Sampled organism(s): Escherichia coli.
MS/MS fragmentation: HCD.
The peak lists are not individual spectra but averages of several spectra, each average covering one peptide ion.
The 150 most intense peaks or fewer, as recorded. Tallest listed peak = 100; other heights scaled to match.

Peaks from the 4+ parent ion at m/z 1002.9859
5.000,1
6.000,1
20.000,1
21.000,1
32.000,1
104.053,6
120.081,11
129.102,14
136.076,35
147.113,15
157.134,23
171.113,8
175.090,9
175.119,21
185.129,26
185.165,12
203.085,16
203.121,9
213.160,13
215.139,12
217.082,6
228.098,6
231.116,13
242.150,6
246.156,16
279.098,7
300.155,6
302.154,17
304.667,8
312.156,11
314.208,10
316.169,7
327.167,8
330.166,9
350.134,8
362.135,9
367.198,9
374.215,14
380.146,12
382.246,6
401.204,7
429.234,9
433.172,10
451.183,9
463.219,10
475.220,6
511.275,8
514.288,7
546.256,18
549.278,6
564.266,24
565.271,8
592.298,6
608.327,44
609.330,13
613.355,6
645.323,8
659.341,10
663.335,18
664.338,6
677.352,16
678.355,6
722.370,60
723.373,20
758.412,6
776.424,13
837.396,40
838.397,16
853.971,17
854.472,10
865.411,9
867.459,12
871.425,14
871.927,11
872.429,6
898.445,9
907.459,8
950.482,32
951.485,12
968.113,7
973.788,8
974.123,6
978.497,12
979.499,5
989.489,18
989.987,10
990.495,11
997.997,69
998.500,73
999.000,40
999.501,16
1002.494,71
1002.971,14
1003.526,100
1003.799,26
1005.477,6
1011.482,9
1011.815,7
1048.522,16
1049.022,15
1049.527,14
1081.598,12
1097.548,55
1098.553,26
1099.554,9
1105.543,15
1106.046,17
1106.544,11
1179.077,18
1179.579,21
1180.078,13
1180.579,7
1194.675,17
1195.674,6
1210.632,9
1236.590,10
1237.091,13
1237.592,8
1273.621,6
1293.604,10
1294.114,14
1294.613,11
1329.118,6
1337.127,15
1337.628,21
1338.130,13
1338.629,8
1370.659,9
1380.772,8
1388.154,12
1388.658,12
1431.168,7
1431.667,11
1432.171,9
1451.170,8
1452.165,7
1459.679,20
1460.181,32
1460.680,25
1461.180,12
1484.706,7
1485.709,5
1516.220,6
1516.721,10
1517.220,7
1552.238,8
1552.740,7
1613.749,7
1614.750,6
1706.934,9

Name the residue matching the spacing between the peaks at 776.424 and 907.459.
Observed 131.035, residue mass 131.040, matched to methionine (M).

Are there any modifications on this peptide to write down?
Yes. The peptide carries the following: carbamidomethylation on C26.

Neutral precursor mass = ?
A neutral mass of 4007.914 Da follows from (m/z − 1.00728) × 4.

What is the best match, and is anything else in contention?
IAYDTLVMALGSTSNDFNTPGVKENC[Carbamidomethyl]IFLDNPHQAR
How sure: 99%

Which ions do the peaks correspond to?
imm. M 104.053 | imm. F 120.081 | imm. Y 136.076 | a2 157.134 | LG internal 171.113 | MA-CO internal 175.090 | y1 175.119 | b2 185.129 | LV-CO internal 185.165 | MA internal 203.085 | VM-CO internal 203.121 | LV internal 213.160 | TL internal 215.139 | DT internal 217.082 | VM internal 231.116 | ALG internal 242.150 | y2 246.156 | YD internal 279.098 | VMA internal 302.154 | y5^2 304.667 | DTL-H2O internal 312.156 | TLV internal 314.208 | MAL internal 316.169 | DTL internal 330.166 | AYD internal 350.134 | YDT-H2O internal 362.135 | y3 374.215 | YDT internal 380.146 | PGVK internal 382.246 | DTLV internal 429.234 | AYDT internal 451.183 | b4 463.219 | y4 511.275 | b5-H2O 546.256 | y9^2 549.278 | b5 564.266 | b5 isotope 565.271 | y5 608.327 | y5 isotope 609.330 | b6-H2O 659.341 | b6 677.352 | b6 isotope 678.355 | y6 722.370 | y6 isotope 723.373 | b7-H2O 758.412 | b7 776.424 | y7 837.396 | y7 isotope 838.397 | y14^2 871.425 | y14^2 isotope 871.927 | y14^2 2nd isotope 872.429 | b8 907.459 | y8 950.482 | y8 isotope 951.485 | b9 978.497 | b9 isotope 979.499 | y17-NH3^2 989.489 | y17-NH3^2 isotope 989.987 | y17-NH3^2 2nd isotope 990.495 | y17^2 997.997 | y17^2 isotope 998.500 | y17^2 2nd isotope 999.000 | y17^2 3rd isotope 999.501 | y18^2 1048.522 | y18^2 isotope 1049.022 | y18^2 2nd isotope 1049.527 | y9 1097.548 | y9 isotope 1098.553 | y9 2nd isotope 1099.554 | y19^2 1105.543 | y19^2 isotope 1106.046 | y19^2 2nd isotope 1106.544 | y20^2 1179.077 | y20^2 isotope 1179.579 | y20^2 2nd isotope 1180.078 | y20^2 3rd isotope 1180.579 | y10 1210.632 | y21^2 1236.590 | y21^2 isotope 1237.091 | y21^2 2nd isotope 1237.592 | y22^2 1293.604 | y22^2 isotope 1294.114 | y22^2 2nd isotope 1294.613 | y23^2 1337.127 | y23^2 isotope 1337.628 | y23^2 2nd isotope 1338.130 | y23^2 3rd isotope 1338.629 | y11 1370.659 | y25^2 1431.168 | y25^2 isotope 1431.667 | y25^2 2nd isotope 1432.171 | y26-NH3^2 1451.170 | y26^2 1459.679 | y26^2 isotope 1460.181 | y26^2 2nd isotope 1460.680 | y26^2 3rd isotope 1461.180 | y12 1484.706 | y12 isotope 1485.709 | y27^2 1516.220 | y27^2 isotope 1516.721 | y27^2 2nd isotope 1517.220 | y13 1613.749 | y13 isotope 1614.750

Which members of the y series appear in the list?
y1, y2, y3, y4, y5, y6, y7, y8, y9, y10, y11, y12, y13, y14, y17, y18, y19, y20, y21, y22, y23, y25, y26 and y27.

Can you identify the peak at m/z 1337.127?
The peak at m/z 1337.127 is the ion y23^2, which here means the last 23 residues (SNDFNTPGVKENCIFLDNPHQAR), charge 2+.

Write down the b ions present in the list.
b2, b4, b5, b6, b7, b8 and b9.